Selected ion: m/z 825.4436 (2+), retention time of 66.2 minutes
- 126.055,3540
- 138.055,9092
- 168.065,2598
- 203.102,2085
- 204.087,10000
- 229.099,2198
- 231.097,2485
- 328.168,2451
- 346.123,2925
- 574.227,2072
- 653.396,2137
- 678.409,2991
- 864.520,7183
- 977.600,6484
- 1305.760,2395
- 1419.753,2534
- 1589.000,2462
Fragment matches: 678.41: y6, 864.52: y8 +SV, 977.60: y9 +L, 231.10: b2 +TE, 346.12: b3 +D, 574.23: b5 +PM, 203.10: a2, 328.17: PMV internal
Assignment: TEDPMVLSVLTFLGK
P(correct): 90%
PTMs: none | Chemical formula: C75H124N16O23S | Calculated monoisotopic mass: 1648.8746 Da | Error: -1.2 ppm | Bond coverage: 6 of 14 | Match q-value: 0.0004 | Source protein: Sister chromatid cohesion protein PDS5 homolog B (NEZAVI_LOCUS3992, A0A9P0EB74) | Taxon: Nezara viridula

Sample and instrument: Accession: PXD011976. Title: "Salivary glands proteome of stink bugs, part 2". Organism: Nezara viridula. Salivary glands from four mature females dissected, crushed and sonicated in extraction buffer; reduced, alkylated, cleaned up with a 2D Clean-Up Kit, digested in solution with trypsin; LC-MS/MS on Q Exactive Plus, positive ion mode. Conditions of this sample: material: salivary glands; sex and stage: mature female; extract: soluble protein extract, trypsin digest. Proteolysis was carried out with trypsin. Instrument of acquisition: Q Exactive Plus.